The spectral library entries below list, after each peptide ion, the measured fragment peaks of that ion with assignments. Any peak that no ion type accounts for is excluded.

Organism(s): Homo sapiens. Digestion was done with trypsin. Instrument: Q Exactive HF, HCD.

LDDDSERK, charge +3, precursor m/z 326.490
74.061, 7 y1(2+)
84.045, 5 Imm-E-18
84.081, 39 Imm-K-17
86.097, 100 Imm-L/I
88.040, 23 Imm-D
129.102, 38 y1-18
130.086, 6 y1-17
147.113, 11 y1
260.148, 7 y4(2+)
303.214, 6 y2
317.660, 10 y5(2+)
375.175, 12 y6(2+)
432.689, 22 y7(2+)
519.290, 12 y4
634.315, 13 y5
Assignment confidence: 99%

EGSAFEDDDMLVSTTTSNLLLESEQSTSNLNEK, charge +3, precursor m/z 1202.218
276.156, 14 y2
327.131, 21 b4-18
345.141, 12 b4
373.173, 15 y3-17
390.199, 49 y3
474.198, 22 b5-18
503.286, 24 y4
603.240, 16 b6-18
617.327, 28 y5
704.359, 45 y6
805.408, 46 y7
892.438, 71 y8
948.319, 24 b9-18
966.330, 17 b9
1003.474, 27 y9-17
1020.502, 41 y9
1079.357, 25 b10-18
1097.369, 22 b10
1149.541, 35 y10
1192.447, 25 b11-18
1210.458, 42 b11
1219.555, 18 y11-17
1236.573, 100 y11
1291.515, 22 b12-18
1309.527, 50 b12
1347.608, 23 y12-18
1348.607, 26 y12-18 13C
1365.616, 95 y12
1461.669, 17 y13-17
1478.701, 91 y13
1591.784, 53 y14
Assignment confidence: 99%